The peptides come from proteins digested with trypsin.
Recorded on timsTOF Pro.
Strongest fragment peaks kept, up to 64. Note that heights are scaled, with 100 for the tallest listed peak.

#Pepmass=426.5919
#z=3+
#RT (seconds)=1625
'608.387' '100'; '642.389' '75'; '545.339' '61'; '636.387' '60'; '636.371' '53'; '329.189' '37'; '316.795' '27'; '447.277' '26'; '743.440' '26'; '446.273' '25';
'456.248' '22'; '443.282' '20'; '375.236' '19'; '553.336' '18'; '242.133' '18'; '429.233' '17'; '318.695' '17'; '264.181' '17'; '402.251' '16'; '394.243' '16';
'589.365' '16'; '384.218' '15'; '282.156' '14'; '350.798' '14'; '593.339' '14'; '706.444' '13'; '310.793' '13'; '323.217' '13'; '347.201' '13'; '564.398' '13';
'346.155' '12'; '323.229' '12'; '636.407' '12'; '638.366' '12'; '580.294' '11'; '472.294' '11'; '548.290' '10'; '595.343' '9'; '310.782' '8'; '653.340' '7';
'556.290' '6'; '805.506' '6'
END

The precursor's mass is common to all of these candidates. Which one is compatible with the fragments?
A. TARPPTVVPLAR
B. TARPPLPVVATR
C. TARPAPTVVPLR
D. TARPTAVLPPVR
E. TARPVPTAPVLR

B: TARPPLPVVATR.

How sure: high
Marked peaks:
608.387: a(6)+
642.389: y(6)+
545.339: y(5)+
636.387: b(6)+
329.189: b(3)+
446.273: y(4)+
553.336: y(10)++
318.695: b(6)++
347.201: y(3)+